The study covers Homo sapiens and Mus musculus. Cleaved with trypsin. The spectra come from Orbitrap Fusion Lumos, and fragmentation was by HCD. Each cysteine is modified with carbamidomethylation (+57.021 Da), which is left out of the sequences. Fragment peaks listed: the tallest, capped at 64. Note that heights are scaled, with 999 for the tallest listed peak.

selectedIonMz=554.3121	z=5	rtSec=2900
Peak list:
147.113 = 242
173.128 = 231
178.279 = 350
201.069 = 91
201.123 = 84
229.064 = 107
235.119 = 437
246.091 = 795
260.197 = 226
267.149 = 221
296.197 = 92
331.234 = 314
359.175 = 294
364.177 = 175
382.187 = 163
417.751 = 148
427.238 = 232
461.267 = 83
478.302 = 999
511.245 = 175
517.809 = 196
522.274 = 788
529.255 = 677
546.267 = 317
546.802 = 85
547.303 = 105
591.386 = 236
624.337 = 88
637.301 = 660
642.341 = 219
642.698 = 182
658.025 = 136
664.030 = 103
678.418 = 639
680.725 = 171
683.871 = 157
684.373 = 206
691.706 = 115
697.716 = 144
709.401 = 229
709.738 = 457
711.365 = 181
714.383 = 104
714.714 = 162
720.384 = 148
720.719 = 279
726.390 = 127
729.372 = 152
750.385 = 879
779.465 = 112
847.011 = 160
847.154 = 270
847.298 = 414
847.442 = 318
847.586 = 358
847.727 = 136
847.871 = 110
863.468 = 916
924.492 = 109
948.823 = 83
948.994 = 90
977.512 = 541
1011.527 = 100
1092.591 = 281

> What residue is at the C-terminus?
Lysine, symbol K.

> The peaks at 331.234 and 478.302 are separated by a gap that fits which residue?
The difference is 147.068, which corresponds to phenylalanine (F), residue mass 147.068.

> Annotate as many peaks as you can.
147.113 (y1) | 235.119 (b2) | 260.197 (y2) | 296.197 (y5(2+)) | 331.234 (y3) | 364.177 (b3-H2O) | 382.187 (b3) | 478.302 (y4) | 511.245 (b4-H2O) | 529.255 (b4) | 546.802 (y10(2+)) | 547.303 (y10(2+) isotope) | 591.386 (y5) | 642.341 (b5) | 642.698 (y17(3+)) | 678.418 (y6) | 709.401 (y19(3+)) | 709.738 (y19(3+) isotope) | 711.365 (b6-H2O) | 726.390 (b19(3+)) | 729.372 (b6) | 779.465 (y7) | 1092.591 (y10)

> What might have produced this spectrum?
- HPFFLSLGERIHKLPDTTSIFALK [confident, 99%]

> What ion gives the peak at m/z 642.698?
m/z 642.698 is y17(3+): the last 17 residues (GERIHKLPDTTSIFALK), charge 3+.

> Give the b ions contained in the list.
b2, b3, b4, b5, b6 and b19.

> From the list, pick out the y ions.
y1, y2, y3, y4, y5, y6, y7, y10, y17 and y19.